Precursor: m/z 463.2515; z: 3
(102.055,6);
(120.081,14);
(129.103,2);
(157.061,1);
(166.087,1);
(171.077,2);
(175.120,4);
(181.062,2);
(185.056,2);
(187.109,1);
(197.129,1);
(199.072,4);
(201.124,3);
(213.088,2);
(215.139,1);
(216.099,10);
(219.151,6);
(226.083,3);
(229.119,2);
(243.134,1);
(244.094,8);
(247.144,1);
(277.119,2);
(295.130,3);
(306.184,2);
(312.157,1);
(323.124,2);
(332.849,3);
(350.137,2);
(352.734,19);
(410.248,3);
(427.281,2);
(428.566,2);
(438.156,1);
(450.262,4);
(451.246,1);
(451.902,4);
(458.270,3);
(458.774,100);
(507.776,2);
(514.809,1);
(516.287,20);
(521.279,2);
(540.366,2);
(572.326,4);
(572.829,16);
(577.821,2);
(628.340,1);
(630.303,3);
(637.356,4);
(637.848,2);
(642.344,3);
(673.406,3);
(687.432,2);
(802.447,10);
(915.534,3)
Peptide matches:
* NEIDPDFIRLR - 0.99
Mods: none
Monoisotopic mass: 1386.7256 Da
Error: +5.1 ppm
Matched intensity: 73%
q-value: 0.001
Protein match: Radical SAM superfamily protein (SAMN02745219_00382, A0A1M6BBW2)
Protein positions: 259-269
Cleavage: one end was not made by the enzyme
Stretches of unproven order: F7-L10
Assigned peaks:
175.120	y1
352.734	y5++
410.248	y6++
458.774	y7++
516.287	y8++
572.829	y9++
637.356	y10++
244.094	b2
427.281	y3-NH3
540.366	y4-NH3
687.432	y5-NH3
450.262	y7-NH3++
507.776	y8-NH3++
628.340	y10-H2O++
226.083	b2-H2O
216.099	a2
201.124	internal ID-CO
213.088	internal DP
215.139	internal EI-CO
229.119	internal ID
243.134	internal EI
102.055	E immonium
120.081	F immonium

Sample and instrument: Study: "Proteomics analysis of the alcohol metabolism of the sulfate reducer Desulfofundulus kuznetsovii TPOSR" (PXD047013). The sample under study is from Desulfofundulus sp. TPOSR. Experimental condition: strain: TPOSR (DSM 110707); genome: GCF_011393055.1; material: cells; treatment: methanol (20 mM) as electron donor; time: mid-exponential phase. enzyme=trypsin. These are HCD spectra acquired on Orbitrap Exploris 480.